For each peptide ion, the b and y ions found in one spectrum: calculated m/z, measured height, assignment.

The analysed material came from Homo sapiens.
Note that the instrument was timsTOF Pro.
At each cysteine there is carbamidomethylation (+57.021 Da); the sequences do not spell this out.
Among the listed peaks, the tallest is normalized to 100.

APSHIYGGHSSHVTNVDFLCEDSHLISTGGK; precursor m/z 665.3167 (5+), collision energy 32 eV
362.20 <33.9> y4
406.73 <63.3> y8++
449.24 <73.9> y5
450.25 <46.1> y9++
562.32 <48.9> y6
616.28 <82.8> b12++
652.30 <58.9> y12++
665.82 <41.7> b13++
675.40 <38.3> y7
708.84 <42.2> y13++
716.34 <68.3> b14++
773.36 <66.1> b15++
782.38 <57.8> y14++
783.38 <17.2> b8
839.89 <6.1> y15++
880.41 <100.0> b17++
889.42 <66.1> y16++
899.49 <37.2> y9
953.95 <43.9> b18++
1007.47 <53.3> b10
1014.52 <66.7> y10
1094.50 <46.1> b11
1143.56 <11.1> y11
1303.59 <34.4> y12

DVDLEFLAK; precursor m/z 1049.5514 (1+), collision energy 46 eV
330.13 <100.0> b3
331.23 <34.7> y3
443.21 <36.4> b4
478.30 <52.0> y4
572.26 <56.1> b5
607.34 <93.1> y5
719.32 <31.8> b6
720.43 <45.7> y6
832.41 <38.2> b7
835.46 <40.5> y7
903.45 <42.8> b8
934.52 <16.8> y8

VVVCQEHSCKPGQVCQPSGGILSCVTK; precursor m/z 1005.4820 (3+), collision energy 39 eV
507.26 <7.3> y4
559.80 <79.7> y11++
586.30 <45.8> b5
594.29 <100.0> y5
707.38 <24.5> y6
804.88 <72.9> b14++
852.40 <37.0> b7
884.90 <35.4> b15++
934.50 <15.1> y9
939.44 <62.0> b8
948.93 <43.8> b16++
1021.53 <39.6> y10
1082.02 <33.3> y20++
1118.59 <28.6> y11
1154.54 <46.9> b21++
1211.08 <50.5> b22++
1406.68 <28.6> y13
1408.65 <35.4> y25++

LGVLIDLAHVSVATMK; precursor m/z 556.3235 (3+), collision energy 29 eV
270.18 <35.3> b3
278.15 <19.9> y2
379.20 <34.2> y3
383.27 <26.8> b4
436.74 <59.4> y8++
450.24 <24.7> y4
472.26 <33.5> y9++
528.80 <28.0> y10++
549.31 <9.2> y5
586.31 <55.4> y11++
611.38 <41.8> b6
636.34 <94.2> y6
642.85 <97.7> y12++
699.39 <100.0> y13++
735.41 <75.0> y7
748.93 <26.3> y14++
777.44 <38.1> y15++
872.47 <55.9> y8
932.56 <22.2> b9
943.50 <72.3> y9
1056.59 <9.9> y10
1118.66 <16.4> b11
1171.61 <30.2> y11
1284.70 <21.9> y12
1397.78 <11.1> y13

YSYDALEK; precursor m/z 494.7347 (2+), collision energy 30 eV
389.24 <35.6> y3
460.28 <37.9> y4
529.19 <34.7> b4
575.30 <25.6> y5
713.31 <48.4> b6
738.37 <100.0> y6
825.40 <58.0> y7

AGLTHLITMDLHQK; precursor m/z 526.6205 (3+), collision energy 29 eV
412.23 <100.0> y3
525.31 <73.4> y4
593.34 <28.4> b6
618.33 <77.5> y10++
640.34 <67.4> y5
706.42 <40.2> b7
716.37 <63.9> b13++
753.91 <47.3> y13++
771.38 <21.9> y6
807.47 <13.0> b8
872.43 <49.1> y7
985.51 <49.1> y8

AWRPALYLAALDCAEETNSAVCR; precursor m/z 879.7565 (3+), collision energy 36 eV
414.22 <66.5> b3
434.22 <32.5> y3
521.80 <53.4> b9++
557.31 <45.0> b10++
613.86 <42.4> b11++
671.37 <94.8> b12++
706.28 <100.0> y12++
706.33 <48.7> y6
807.38 <42.9> y7
851.42 <78.5> b15++
858.46 <36.6> b7
915.95 <52.9> b16++
936.42 <33.0> y8
1042.58 <41.4> b9
1065.46 <42.9> y9
1113.62 <45.6> b10
1136.50 <27.8> y10
1226.70 <30.4> b11
1296.53 <34.5> y11

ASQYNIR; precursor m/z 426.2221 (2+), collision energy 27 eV
288.20 <13.7> y2
402.25 <25.9> y3
450.20 <32.3> b4
565.31 <100.0> y4
677.33 <18.3> b6
693.37 <49.6> y5
780.40 <12.1> y6

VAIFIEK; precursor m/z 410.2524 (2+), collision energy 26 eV
276.16 <41.5> y2
284.20 <59.0> b3
389.24 <42.5> y3
536.31 <58.0> y4
649.39 <38.7> y5
720.43 <100.0> y6

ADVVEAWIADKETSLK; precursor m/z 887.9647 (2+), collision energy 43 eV
286.14 <69.6> b3
385.21 <58.5> b4
448.28 <64.5> y4
514.25 <67.4> b5
577.32 <87.4> y5
585.29 <100.0> b6
705.41 <40.0> y6
771.37 <55.6> b7
820.44 <91.8> y7
884.45 <73.3> b8
891.48 <73.3> y8
1004.56 <34.8> y9
1190.64 <42.2> y10
1261.68 <28.9> y11
1327.65 <25.9> b12
1390.72 <6.7> y12
1489.79 <31.9> y13
1628.82 <31.1> b15

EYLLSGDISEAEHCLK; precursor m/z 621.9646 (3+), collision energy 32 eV
293.11 <47.0> b2
406.20 <40.1> b3
420.23 <53.0> y3
443.71 <19.6> y7++
487.22 <86.3> y8++
519.28 <28.5> b4
543.77 <27.4> y9++
557.29 <47.0> y4
601.28 <48.7> y10++
606.31 <32.8> b5
629.79 <100.0> y11++
673.31 <62.9> y12++
686.33 <46.5> y5
729.85 <45.7> y13++
757.37 <15.3> y6
778.36 <25.3> b7
786.39 <21.0> y14++
859.39 <18.3> b15++
867.92 <35.5> y15++
886.41 <39.0> y7
973.44 <50.0> y8
1086.52 <13.4> y9
1201.55 <18.0> y10
1258.57 <5.4> y11
1345.61 <21.0> y12

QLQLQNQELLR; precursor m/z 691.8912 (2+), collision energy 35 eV
242.15 <49.7> b2
370.21 <75.1> b3
483.29 <30.9> b4
530.33 <49.7> y4
658.39 <100.0> y5
772.43 <81.2> y6
900.49 <55.2> y7
1013.57 <96.4> y8
1141.63 <92.1> y9